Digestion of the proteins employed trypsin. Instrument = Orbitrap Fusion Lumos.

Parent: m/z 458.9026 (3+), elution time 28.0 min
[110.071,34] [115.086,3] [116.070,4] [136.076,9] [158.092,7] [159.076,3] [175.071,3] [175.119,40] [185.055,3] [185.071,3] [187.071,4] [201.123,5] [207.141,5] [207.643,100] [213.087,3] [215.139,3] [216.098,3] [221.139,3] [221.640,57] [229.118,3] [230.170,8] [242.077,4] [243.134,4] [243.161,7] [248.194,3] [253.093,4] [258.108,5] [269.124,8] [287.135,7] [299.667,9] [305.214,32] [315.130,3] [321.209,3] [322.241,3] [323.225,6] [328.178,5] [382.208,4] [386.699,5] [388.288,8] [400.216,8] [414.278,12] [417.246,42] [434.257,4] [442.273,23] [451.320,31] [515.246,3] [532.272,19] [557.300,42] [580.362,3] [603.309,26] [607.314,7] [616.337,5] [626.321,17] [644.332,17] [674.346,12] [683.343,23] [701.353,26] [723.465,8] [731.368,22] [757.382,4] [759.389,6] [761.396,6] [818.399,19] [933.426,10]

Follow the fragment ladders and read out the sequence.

Converting the precursor at m/z 458.9026 (3+) to neutral mass gives 1373.686 Da.

Series: y; read from: C-terminus; start: water plus a proton (19.018):
y1 175.119: +156.101 = R
y3 417.246: +242.127 = a gap that may be E + L/I (this step gives no order)
y4 532.272: +115.026 = D
y5 603.309: +71.037 = A
y6 674.346: +71.037 = A
y7 731.368: +57.022 = G
y8 818.399: +87.031 = S
y9 933.426: +115.027 = D
What remains between the final y ion and the whole peptide (MH+)? 441.27 = H with the terminal +304.21

Start at 1.007 (a proton) and follow the b series from the N-terminus:
b1 442.273: +441.266 = H with the terminal +304.21
b2 557.300: +115.027 = D
b3 644.332: +87.032 = S
b4 701.353: +57.021 = G

Result: (+304.21)-HDSGAAD<242.127>R, incomplete where a mass is shown.

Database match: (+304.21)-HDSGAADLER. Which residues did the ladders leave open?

The gap of 242.127 is LE, calculated 242.127.
Peptide mass: 1373.686 Da (calculated).

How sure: very strong, 99%
Ion assignments: 221.640 [b1²⁺] | 557.300 [b2] | 417.246 [y3] | 175.119 [y1] | 110.071 [imm H] | 305.214 [intact tag] | 701.353 [b4] | 603.309 [y5] | 683.343 [b4-H2O] | 442.273 [b1] | 731.368 [y7] | 532.272 [y4] | 818.399 [y8] | 644.332 [b3] | 626.321 [b3-H2O] | 674.346 [y6] | 414.278 [a1] | 933.426 [y9] | 400.216 [y3-NH3] | 287.135 [y2-NH3] | 158.092 [y1-NH3] | 201.123 [DL-CO internal] | 616.337 [a3] | 386.699 [b5²⁺] | 258.108 [AAD internal] | 243.134 [LE internal] | 187.071 [AD internal] | 515.246 [y4-NH3] | 315.130 [GAAD internal] | 229.118 [DL internal] | 159.076 [AD-CO internal] | 216.098 [SGA internal] | 215.139 [LE-CO internal]